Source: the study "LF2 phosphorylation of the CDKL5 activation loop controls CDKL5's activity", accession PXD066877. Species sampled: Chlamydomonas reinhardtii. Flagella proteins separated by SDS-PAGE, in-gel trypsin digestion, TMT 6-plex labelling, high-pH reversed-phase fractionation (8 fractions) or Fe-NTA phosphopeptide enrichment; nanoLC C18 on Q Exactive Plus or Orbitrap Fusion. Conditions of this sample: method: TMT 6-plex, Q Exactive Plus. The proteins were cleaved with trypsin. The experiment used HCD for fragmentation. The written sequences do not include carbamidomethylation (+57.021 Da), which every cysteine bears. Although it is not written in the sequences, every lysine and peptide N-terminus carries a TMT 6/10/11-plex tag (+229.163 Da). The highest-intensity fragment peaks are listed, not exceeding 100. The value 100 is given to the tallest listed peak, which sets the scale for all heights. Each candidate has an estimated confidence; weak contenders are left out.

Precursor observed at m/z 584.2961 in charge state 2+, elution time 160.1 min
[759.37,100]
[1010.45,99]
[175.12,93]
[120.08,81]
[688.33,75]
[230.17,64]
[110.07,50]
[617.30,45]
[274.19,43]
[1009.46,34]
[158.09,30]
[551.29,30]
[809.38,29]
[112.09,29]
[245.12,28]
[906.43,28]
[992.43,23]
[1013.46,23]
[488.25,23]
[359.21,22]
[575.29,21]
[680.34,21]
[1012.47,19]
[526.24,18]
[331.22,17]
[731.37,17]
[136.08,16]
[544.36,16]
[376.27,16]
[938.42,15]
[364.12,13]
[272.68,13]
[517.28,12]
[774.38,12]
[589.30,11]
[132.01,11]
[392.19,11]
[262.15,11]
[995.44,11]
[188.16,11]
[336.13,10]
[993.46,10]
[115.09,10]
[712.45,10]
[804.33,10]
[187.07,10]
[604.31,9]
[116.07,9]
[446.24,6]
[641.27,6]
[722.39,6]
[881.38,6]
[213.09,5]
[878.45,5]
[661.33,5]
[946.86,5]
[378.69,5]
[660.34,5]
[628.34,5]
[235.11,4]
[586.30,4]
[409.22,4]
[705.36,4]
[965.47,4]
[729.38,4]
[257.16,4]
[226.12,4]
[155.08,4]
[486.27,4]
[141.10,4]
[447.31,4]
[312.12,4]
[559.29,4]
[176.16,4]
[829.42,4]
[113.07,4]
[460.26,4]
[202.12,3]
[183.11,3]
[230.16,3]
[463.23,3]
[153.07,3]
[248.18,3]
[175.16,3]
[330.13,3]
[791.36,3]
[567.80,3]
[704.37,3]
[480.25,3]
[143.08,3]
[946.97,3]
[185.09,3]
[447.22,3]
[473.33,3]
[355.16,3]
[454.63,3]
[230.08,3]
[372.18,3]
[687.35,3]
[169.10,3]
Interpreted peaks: 112.09 (imm. R-17), 115.09 (AA-28 internal), 120.08 (imm. F), 143.08 (AA internal), 158.09 (y1-17), 175.12 (y1), 230.17 (whole tag), 235.11 (FS internal), 245.12 (y2-17), 262.15 (y2), 312.12 (EEA-18 internal), 330.13 (EEA internal), 331.22 (a1), 359.21 (b1), 392.19 (y3-17), 409.22 (y3), 460.26 (a2), 463.23 (y4-17), 480.25 (y4), 488.25 (b2), 551.29 (y5), 575.29 (precursor-18^2), 589.30 (a3), 617.30 (b3), 660.34 (a4), 680.34 (y6), 688.33 (b4), 731.37 (a5), 759.37 (b5), 791.36 (y7-18), 809.38 (y7), 878.45 (a6), 906.43 (b6), 965.47 (a7), 993.46 (b7)
Suggested sequence: EEEAAFSR
Estimated probability: 0.99
Cleavages seen: 7 of 7 | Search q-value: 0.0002 | Order not fixed by the main ion series: none